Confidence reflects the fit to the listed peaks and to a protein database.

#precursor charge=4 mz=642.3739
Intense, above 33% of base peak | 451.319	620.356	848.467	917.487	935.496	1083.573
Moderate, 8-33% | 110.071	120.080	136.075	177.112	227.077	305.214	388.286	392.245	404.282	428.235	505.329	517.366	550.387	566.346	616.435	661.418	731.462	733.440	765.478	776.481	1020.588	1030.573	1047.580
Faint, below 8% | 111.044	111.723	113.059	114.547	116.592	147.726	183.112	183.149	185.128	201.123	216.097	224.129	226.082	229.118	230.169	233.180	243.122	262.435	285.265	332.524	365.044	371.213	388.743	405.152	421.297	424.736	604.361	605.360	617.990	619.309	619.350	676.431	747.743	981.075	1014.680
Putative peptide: (tmtpro)-VLVDQSGNGNLLYLPLDK(tmtpro) [fairly confident, 90%]
PTMs: a TMTpro tag on the N-terminus and a TMTpro tag on K18
Monoisotopic mass: 2565.4663 Da
Backbone bonds with an ion: 7 of 17
Observed mass: 2565.466 Da
Marked peaks: 451.319 = y1, 566.346 = y2, 776.481 = y4, 388.743 = y4(2+), 404.282 = b1, 517.366 = b2, 616.435 = b3, 731.462 = b4, 661.418 = y3-H2O, 136.075 = Imm-Y, 305.214 = whole tag

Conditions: Proteins were digested with trypsin. Instrument | Orbitrap Exploris 480. Note that fragments of known charge are reported as if singly charged.